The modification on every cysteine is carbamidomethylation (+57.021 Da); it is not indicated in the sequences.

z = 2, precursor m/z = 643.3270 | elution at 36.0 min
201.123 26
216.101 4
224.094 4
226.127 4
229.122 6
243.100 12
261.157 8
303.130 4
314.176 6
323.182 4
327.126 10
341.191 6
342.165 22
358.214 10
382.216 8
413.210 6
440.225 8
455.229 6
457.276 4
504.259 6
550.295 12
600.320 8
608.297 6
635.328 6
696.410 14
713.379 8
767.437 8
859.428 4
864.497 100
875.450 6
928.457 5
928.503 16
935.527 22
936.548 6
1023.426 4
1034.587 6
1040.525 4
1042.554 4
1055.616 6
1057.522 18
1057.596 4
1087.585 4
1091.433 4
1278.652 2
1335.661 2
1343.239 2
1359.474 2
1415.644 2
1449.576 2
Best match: DLESQIQNPNK
How sure: 90%
PTMs: none; Chemical formula: C53H88N16O21; Calculated monoisotopic mass: 1284.6310 Da; Mass error: +6.6 ppm; Share of listed intensity explained: 25%; Backbone bonds with an ion: 5 of 10; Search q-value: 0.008
Fragment annotation: [(201.123, "a2"), (229.122, "b2"), (261.157, "y2"), (341.191, "y3-17"), (358.214, "y3"), (455.229, "y4-17"), (600.320, "y5"), (928.457, "b8"), (928.503, "y8"), (1040.525, "y9-17"), (1057.522, "y9")]

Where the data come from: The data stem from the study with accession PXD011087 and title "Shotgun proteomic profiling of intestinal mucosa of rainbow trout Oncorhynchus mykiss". Origin (species): Oncorhynchus mykiss. The sample: material: posterior intestinal mucosa; treatment: Yersinia ruckeri biotype 1 (CSF007-82) bath exposure; time: 3 days post exposure; extract: FASP tryptic digest. Digestion protease: trypsin. Recorded on TripleTOF 5600.